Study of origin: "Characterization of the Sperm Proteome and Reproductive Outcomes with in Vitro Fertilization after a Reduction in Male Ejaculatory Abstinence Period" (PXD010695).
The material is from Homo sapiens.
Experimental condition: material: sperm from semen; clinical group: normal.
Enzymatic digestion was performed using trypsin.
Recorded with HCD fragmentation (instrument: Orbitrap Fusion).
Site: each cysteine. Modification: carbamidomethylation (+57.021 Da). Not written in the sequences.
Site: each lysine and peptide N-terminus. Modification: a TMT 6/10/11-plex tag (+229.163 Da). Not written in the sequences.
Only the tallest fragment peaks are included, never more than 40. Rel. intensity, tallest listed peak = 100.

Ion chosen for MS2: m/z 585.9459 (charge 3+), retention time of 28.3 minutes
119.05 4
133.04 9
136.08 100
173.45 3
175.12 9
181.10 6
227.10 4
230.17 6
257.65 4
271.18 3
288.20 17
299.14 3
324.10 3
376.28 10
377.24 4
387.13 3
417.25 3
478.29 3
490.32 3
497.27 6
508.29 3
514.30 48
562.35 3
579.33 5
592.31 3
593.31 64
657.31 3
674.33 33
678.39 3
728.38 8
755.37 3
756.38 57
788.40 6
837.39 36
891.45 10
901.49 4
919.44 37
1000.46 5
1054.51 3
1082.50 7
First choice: FTDYYYCPELR
Estimated confidence: 99%
PTMs: only the fixed ones
Elemental formula: C79[13C]4H115N16[15N]O23S
Precursor error: -1.0 ppm
Explained intensity: 89%
Bond coverage: 10 of 10
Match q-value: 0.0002
Source protein: Kelch-like protein 10 (KLHL10, Q6JEL2)
Location: 147-157
Measured neutral mass: 1754.816 Da
Peaks accounted for: y1 at 175.12, y2 at 288.20, y3 at 417.25, y4 at 514.30, y4^2+ at 257.65, y5 at 674.33, y6 at 837.39, y7 at 1000.46, b1 at 377.24, b2 at 478.29, b3 at 593.31, b4 at 756.38, b5 at 919.44, b6 at 1082.50, y2-NH3 at 271.18, y4-NH3 at 497.27, y5-NH3 at 657.31, a4 at 728.38, a5 at 891.45, a6 at 1054.51, int PE at 227.10, int YC at 324.10, int CPE at 387.13, Imm-C(cam) at 133.04, Imm-Y at 136.08, tag ion at 230.17